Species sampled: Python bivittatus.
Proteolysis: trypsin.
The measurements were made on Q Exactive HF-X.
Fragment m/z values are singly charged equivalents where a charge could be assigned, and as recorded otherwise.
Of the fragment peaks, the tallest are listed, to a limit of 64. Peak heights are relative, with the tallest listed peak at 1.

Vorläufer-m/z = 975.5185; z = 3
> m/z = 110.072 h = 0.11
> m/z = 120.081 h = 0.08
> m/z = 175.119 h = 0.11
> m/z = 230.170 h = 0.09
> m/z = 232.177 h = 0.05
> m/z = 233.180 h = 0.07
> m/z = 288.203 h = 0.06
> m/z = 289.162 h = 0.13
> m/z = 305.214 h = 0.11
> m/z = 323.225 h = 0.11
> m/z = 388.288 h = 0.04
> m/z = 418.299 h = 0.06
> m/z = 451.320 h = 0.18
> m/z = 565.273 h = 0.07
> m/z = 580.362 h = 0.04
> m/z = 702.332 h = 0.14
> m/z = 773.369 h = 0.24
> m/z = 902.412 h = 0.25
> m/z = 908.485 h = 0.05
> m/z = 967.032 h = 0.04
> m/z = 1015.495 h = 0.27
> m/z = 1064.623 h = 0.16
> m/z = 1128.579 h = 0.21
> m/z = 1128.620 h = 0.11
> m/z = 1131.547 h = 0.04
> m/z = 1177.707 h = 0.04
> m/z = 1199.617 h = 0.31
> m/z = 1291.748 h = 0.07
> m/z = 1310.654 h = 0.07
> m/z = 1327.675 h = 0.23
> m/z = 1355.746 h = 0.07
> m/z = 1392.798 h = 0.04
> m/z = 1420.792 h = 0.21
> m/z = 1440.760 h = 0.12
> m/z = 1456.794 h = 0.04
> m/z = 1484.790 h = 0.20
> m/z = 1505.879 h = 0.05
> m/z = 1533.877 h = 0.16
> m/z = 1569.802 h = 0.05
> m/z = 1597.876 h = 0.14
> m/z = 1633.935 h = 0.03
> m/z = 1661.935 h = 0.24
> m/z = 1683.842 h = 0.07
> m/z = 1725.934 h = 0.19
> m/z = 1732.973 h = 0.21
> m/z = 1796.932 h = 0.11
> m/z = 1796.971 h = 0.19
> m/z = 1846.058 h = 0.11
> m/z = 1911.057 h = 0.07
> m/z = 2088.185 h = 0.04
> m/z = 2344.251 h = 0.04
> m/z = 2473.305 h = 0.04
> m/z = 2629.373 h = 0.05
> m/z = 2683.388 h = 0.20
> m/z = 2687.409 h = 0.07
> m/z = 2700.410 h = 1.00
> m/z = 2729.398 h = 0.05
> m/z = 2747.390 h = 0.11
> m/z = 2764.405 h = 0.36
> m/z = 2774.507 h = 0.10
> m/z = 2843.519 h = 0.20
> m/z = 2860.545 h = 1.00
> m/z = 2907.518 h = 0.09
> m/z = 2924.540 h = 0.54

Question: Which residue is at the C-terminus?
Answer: Residue: arginine (R).

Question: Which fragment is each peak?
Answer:
175.119: y1
289.162: y2
565.273: y4
702.332: y5
773.369: y6
902.412: y7
1015.495: y8
1128.579: y9
1199.617: y10
1327.675: y11
1440.760: y12
1569.802: y13
1683.842: y14
1796.932: y15
2344.251: y17
2473.305: y18
1128.620: b4
1355.746: b6
1484.790: b7
1597.876: b8
1725.934: b9
1796.971: b10
1310.654: y11-17
1064.623: b4-64
1177.707: b5-64
1291.748: b6-64
1420.792: b7-64
1533.877: b8-64
1661.935: b9-64
1732.973: b10-64
1846.058: b11-64
2088.185: b13-64
1456.794: a7
2924.540: p
110.072: imm(H)
120.081: imm(F)
305.214: intact tag

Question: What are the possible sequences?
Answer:
  [TMTpro]-M[Oxidation]EK[TMTpro]DLNELQALIEAHFENR (99%)